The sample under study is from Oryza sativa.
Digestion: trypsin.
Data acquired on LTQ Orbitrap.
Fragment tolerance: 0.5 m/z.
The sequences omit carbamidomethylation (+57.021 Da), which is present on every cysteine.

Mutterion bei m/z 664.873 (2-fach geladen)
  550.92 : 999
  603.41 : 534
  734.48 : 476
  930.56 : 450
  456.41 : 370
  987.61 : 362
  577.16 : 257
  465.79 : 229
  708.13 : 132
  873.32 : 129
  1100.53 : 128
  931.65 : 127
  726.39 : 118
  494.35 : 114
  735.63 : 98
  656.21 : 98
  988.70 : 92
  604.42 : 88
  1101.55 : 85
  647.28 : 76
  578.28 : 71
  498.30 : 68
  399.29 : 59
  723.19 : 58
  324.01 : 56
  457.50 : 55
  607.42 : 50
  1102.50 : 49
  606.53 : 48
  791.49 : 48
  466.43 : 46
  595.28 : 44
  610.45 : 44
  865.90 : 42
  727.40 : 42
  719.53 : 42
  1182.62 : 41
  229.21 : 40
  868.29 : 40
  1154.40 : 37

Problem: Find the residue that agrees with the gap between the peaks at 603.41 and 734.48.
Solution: That is a gap of 131.07, so it matches methionine (M) (residue mass 131.04).

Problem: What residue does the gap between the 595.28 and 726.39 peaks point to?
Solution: For a gap of 131.11, the match is methionine (M), with residue mass 131.04.

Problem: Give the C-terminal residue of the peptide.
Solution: That is arginine (R).

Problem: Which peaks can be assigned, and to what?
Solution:
456.41 → y4
603.41 → y5
734.48 → y6
930.56 → y8
465.79 → y8^2+
987.61 → y9
494.35 → y9^2+
1100.53 → y10
550.92 → y10^2+
229.21 → b2
399.29 → b4
595.28 → b6
726.39 → b7
1182.62 → y11-NH3
656.21 → parent-H2O^2+
457.50 → y4 iso1
604.42 → y5 iso1
727.40 → b7 iso1
735.63 → y6 iso1
931.65 → y8 iso1
988.70 → y9 iso1
1101.55 → y10 iso1

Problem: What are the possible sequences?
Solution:
* EVLGPVMFPALR (confidence 0.99)

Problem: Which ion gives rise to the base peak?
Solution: The peak at m/z 550.92 belongs to y10^2+, i.e. the last 10 residues (LGPVMFPALR), charge 2+.

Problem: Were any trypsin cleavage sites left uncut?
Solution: None were missed.